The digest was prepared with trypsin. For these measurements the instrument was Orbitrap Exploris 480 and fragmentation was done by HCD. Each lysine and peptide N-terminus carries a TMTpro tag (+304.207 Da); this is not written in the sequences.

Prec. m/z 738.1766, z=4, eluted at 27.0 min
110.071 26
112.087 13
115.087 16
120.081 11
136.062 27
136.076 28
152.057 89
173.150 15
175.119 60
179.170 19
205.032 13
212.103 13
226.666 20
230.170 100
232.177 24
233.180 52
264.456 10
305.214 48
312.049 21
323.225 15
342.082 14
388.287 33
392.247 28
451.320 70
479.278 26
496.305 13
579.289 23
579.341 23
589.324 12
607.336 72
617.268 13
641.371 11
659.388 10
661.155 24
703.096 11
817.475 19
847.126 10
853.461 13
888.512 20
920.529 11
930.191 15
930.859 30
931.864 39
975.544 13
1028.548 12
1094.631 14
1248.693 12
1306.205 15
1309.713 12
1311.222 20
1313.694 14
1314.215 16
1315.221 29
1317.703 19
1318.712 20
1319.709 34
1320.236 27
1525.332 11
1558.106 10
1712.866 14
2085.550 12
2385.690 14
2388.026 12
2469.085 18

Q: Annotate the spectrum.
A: y1 = 451.320; y5 = 853.461; b1 = 392.247; b2 = 479.278; b3 = 607.336; b5 = 817.475; b6 = 888.512; b7 = 975.544; b3-H2O = 589.324; a3 = 579.341; tag ion = 305.214

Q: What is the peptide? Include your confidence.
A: SSQPLASKQEKDGTEK
Chance of being right: 99%